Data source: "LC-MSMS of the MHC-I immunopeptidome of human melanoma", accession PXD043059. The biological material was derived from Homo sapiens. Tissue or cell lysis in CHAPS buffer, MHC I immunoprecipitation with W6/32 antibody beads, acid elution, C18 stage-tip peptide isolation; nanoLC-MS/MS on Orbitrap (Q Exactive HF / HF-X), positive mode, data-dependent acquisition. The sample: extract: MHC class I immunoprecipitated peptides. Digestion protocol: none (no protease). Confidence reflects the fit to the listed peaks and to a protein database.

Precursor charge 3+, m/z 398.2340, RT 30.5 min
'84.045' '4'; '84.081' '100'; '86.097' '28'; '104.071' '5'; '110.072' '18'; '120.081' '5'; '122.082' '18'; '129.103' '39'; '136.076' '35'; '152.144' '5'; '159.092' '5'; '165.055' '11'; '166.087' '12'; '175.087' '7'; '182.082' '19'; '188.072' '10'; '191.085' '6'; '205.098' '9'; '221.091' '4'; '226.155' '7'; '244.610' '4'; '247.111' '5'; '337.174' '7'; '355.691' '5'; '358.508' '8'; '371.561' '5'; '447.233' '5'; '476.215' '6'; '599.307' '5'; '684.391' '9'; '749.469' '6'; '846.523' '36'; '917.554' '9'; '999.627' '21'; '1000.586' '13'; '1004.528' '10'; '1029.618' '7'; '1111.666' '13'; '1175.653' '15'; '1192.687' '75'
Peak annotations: 182.082 is y1 +Y, 749.469 is y6, 846.523 is y7 +P, 917.554 is y8 +A, 1192.687 is precursor, 84.081 is immonium K-NH3, 86.097 is immonium L/I, 136.076 is immonium Y
Putative peptide: KM[Oxidation]APALRKVY, 90%
Mods: oxidation on M2 | Calculated mass: 1191.6798 Da | Intensity explained: 50% | Cleavages seen: 4 of 9 | Source protein: NADH dehydrogenase [ubiquinone] iron-sulfur protein 7, mitochondrial (NDUFS7, O75251) | Position in protein: 129-138 | Species: Homo sapiens | Observed mass: 1191.680 Da | Order taken from the database: K1-M2, A5-V9